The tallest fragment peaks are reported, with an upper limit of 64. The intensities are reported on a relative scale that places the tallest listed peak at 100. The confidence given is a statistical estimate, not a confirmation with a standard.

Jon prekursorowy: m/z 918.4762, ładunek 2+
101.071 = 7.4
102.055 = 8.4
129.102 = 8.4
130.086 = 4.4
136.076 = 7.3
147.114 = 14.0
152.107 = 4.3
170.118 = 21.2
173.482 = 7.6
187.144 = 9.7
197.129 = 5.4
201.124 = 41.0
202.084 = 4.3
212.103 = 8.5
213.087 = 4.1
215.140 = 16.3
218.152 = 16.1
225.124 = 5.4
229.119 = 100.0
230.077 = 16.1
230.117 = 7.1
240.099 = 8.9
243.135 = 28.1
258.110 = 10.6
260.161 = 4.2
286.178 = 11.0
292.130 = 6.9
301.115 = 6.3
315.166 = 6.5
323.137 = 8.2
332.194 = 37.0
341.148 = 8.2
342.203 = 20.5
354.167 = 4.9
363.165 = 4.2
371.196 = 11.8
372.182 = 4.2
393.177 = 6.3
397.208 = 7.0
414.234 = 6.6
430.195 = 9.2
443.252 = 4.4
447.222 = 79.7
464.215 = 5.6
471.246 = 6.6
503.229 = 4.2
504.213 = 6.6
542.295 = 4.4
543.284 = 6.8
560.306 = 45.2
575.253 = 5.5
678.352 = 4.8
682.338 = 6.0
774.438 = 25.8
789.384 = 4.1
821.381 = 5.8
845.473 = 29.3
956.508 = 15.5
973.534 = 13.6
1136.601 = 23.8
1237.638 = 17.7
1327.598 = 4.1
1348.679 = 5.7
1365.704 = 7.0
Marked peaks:
imm(Q) 101.071
imm(E) 102.055
y1-H2O 129.102
y1-NH3 130.086
imm(Y) 136.076
y1 147.114
a2 201.124
internal-DN-CO 202.084
internal-EL-CO 215.140
y2 218.152
internal-EL-H2O 225.124
b2 229.119
internal-DN 230.077
internal-EQ-H2O 240.099
internal-EL 243.135
internal-EQ 258.110
internal-AK[hydroxyisobutyryl] 286.178
internal-YQ 292.130
internal-DNA 301.115
y3-NH3 315.166
y3 332.194
b3 342.203
internal-YQA 363.165
internal-LEQ 371.196
internal-QTY 393.177
y7-H2O++ 414.234
y4-NH3 430.195
a4 443.252
y4 447.222
internal-TYQA 464.215
b4 471.246
y5-H2O 542.295
y5-NH3 543.284
y5 560.306
b6-H2O 682.338
y6 774.438
y7 845.473
y8-NH3 956.508
y8 973.534
y9 1136.601
y10 1237.638
y11-NH3 1348.679
y11 1365.704
Best hit: VELEQTYQAK[hydroxyisobutyryl]LDNAK (90%)
Chemical formula: C80H130N20O29
Error: +3.6 ppm
Intensity explained: 84%
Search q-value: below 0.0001
Measured neutral mass: 1834.938 Da

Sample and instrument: organism=Mus musculus. Proteins were digested with trypsin. Acquisition: HCD on Q Exactive Plus.